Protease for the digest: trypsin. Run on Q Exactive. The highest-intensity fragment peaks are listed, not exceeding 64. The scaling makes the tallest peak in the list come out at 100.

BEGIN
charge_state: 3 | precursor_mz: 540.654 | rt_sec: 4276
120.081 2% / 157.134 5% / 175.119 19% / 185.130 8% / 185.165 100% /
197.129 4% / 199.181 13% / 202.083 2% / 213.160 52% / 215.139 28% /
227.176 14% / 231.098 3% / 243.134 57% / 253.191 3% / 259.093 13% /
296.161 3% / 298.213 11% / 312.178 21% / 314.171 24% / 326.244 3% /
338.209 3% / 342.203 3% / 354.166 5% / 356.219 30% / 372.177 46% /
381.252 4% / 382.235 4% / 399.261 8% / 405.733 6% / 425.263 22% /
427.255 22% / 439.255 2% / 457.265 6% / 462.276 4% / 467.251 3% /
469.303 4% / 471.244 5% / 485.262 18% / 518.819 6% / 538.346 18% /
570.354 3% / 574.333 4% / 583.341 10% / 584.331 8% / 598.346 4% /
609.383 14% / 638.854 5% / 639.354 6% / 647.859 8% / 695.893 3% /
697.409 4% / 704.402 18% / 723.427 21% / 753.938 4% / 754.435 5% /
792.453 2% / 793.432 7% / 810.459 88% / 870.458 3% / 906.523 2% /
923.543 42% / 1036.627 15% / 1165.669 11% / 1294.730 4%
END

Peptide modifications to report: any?
No modifications to list.

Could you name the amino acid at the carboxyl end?
Arginine [R].

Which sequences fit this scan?
1. IVLEELISNALIHR, 0.99

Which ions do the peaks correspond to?
internal-AL-28 (157.134), y1 (175.119), internal-AL (185.130), a2 (185.165), internal-LI-28 (199.181), internal-SN (202.083), b2 (213.160), internal-LE-28 (215.139), internal-LI (227.176), internal-EE-28 (231.098), internal-LE (243.134), internal-EE (259.093), internal-ALI (298.213), y2 (312.178), b3 (326.244), internal-ELI-18 (338.209), internal-VLE (342.203), internal-LEE-18 (354.166), internal-ELI (356.219), internal-LEE (372.177), y7^2+ (405.733), y3 (425.263), y8^2+ (462.276), internal-VLEE (471.244), internal-LEEL (485.262), y9^2+ (518.819), y4 (538.346), y10-18^2+ (574.333), y10^2+ (583.341), b5 (584.331), y5 (609.383), y11-18^2+ (638.854), y11-18^2+ M+1 (639.354), y11^2+ (647.859), y12-17^2+ (695.893), b6 (697.409), y12^2+ (704.402), y6 (723.427), y13^2+ (753.938), y13^2+ M+1 (754.435), y7-18 (792.453), y7-17 (793.432), y7 (810.459), y8-17 (906.523), y8 (923.543), y9 (1036.627), y10 (1165.669)

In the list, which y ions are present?
y1, y2, y3, y4, y5, y6, y7, y8, y9, y10, y11, y12 and y13.

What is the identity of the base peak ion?
m/z 185.165 = a2; the first 2 residues (IV), charge 1+, minus CO.